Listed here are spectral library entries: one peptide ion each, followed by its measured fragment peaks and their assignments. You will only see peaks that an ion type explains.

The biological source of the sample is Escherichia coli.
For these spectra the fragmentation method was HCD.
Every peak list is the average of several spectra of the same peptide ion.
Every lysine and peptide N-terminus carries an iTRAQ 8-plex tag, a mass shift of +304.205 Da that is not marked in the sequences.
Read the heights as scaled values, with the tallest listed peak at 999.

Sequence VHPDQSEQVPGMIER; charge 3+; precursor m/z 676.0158
- 101.07=226 "immonium Q"
- 102.06=51 "immonium E"
- 110.07=477 "immonium H"
- 155.08=161 "PG internal"
- 175.12=347 "y1"
- 185.09=63 "PD-CO internal"
- 213.09=186 "PD internal"
- 235.12=55 "HP internal"
- 271.17=115 "b2++"
- 286.12=164 "PGM internal"
- 287.13=48 "y2-NH3"
- 305.21=160 "cleaved tag"
- 341.15=148 "PDQ internal"
- 345.14=55 "QSE internal"
- 351.69=120 "y6++"
- 376.29=105 "a1"
- 377.21=281 "b4++"
- 399.21=47 "PGMI internal"
- 404.28=796 "b1"
- 428.18=52 "PDQS internal"
- 441.24=152 "b5++"
- 475.76=97 "b6-H2O++"
- 484.76=84 "b6++"
- 513.35=228 "a2"
- 540.28=64 "b7-H2O++"
- 541.34=522 "b2"
- 549.28=164 "b7++"
- 557.22=48 "PDQSE internal"
- 605.31=179 "y5"
- 613.31=134 "b8++"
- 685.34=63 "y6-NH3"
- 702.37=999 "y6"
- 753.42=71 "b4"
- 801.43=140 "y7"
- 912.47=50 "y8-NH3"
- 929.49=121 "y8"
- 1058.54=65 "y9"
- 1097.56=64 "b7"
- 1145.57=97 "y10"
- 1273.63=45 "y11"
Match confidence: 0.99

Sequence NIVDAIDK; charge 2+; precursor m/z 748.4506
- 305.21=220 "cleaved tag"
- 391.26=68 "a1"
- 419.26=999 "b1"
- 451.32=511 "y1"
- 504.35=234 "a2"
- 532.34=413 "b2"
- 566.35=167 "y2"
- 603.41=45 "a3"
- 631.41=215 "b3"
- 679.43=71 "y3"
- 739.95=52 "p-NH3++"
- 746.44=403 "b4"
- 817.48=228 "b5"
- 865.50=110 "y5"
- 930.56=108 "b6"
- 964.57=121 "y6"
- 1045.59=194 "b7"
- 1077.66=59 "y7"
Match confidence: 0.99

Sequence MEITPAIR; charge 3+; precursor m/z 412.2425
- 102.06=269 "immonium E"
- 104.05=160 "immonium M"
- 158.09=151 "y1-NH3"
- 175.12=999 "y1"
- 228.65=182 "y4++"
- 271.18=124 "y2-NH3"
- 288.20=82 "y2"
- 305.21=190 "cleaved tag"
- 359.24=181 "y3"
- 436.25=468 "b1"
- 439.27=108 "y4-NH3"
- 456.30=747 "y4"
- 537.30=102 "a2"
- 557.34=195 "y5"
- 565.30=618 "b2"
Match confidence: 0.99